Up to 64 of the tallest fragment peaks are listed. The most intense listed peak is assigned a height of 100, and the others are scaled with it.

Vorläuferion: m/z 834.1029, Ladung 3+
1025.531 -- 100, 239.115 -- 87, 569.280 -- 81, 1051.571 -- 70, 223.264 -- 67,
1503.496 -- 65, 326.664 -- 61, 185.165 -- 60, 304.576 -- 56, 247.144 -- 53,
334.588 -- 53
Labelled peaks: y5 (569.28), y18++ (1025.53), a2 (185.17)
Shortlist: {"IVTHGFSATQLKLEYKDGAHER": "toss-up, 60%"}
Observed mass: 2499.287 Da

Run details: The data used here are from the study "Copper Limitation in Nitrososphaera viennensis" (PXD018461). This one is from Nitrososphaera viennensis EN76. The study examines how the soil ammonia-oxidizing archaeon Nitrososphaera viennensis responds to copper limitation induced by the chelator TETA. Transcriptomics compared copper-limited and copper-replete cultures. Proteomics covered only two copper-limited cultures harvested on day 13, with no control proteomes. Experimental condition: strain: EN76; material: cells; treatment: copper limitation (TETA chelator); time: 13 days; extract: TRIzol protein extract. Protease: trypsin. Measured on Q Exactive Plus. Fragment m/z values are singly charged equivalents where a charge could be assigned, and as recorded otherwise.